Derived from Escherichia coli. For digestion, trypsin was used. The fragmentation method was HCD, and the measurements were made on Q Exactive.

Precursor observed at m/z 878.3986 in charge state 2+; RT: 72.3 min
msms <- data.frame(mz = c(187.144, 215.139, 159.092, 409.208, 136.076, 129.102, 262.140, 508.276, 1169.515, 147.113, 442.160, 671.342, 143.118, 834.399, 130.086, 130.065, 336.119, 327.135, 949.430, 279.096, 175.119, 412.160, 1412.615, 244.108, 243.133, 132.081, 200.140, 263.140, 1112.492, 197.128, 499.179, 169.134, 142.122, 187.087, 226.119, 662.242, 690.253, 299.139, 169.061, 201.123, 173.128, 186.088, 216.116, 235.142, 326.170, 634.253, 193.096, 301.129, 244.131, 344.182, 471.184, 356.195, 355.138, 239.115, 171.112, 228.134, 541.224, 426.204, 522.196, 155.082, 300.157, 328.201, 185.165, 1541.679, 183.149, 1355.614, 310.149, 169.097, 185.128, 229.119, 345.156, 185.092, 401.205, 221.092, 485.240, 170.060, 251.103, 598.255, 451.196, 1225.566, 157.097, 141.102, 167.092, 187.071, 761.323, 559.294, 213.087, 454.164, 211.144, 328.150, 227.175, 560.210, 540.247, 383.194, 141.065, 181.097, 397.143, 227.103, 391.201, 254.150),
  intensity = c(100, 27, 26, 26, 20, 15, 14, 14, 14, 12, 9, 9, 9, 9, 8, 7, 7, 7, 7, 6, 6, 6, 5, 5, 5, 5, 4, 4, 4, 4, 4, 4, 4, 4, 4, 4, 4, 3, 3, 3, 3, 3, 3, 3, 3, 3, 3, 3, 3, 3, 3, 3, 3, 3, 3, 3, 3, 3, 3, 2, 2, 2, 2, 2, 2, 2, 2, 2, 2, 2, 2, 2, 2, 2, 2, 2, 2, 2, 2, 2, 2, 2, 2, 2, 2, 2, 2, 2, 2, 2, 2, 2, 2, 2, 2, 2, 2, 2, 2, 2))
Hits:
#1 TLEGWGYDYYVFDK, 99%
Mods: none
Calculated mass: 1754.7828 Da
Precursor error: -0.1 ppm
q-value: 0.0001
Measured neutral mass: 1754.783 Da
Order not shown by the fragments: T1-L2
Fragment ions: 147.113 y1; 262.140 y2; 409.208 y3; 508.276 y4; 671.342 y5; 834.399 y6; 949.430 y7; 1112.492 y8; 1169.515 y9; 1412.615 y11; 215.139 b2; 344.182 b3; 401.205 b4; 129.102 y1-H2O; 130.086 y1-NH3; 244.131 y2-H2O; 391.201 y3-H2O; 197.128 b2-H2O; 326.170 b3-H2O; 383.194 b4-H2O; 187.144 a2; 169.061 int. EG-H2O; 187.071 int. EG; 193.096 int. GY-CO; 221.092 int. GY; 235.142 int. YV-CO; 243.133 int. LE; 244.108 int. GW; 251.103 int. YD-CO; 263.140 int. YV; 279.096 int. YD; 299.139 int. YY-CO; 300.157 int. LEG; 301.129 int. GWG; 327.135 int. YY; 336.119 int. GYD; 426.204 int. YYV; 442.160 int. YDY; 499.179 int. GYDY; 522.196 int. WGYD; 136.076 Y immonium; 159.092 W immonium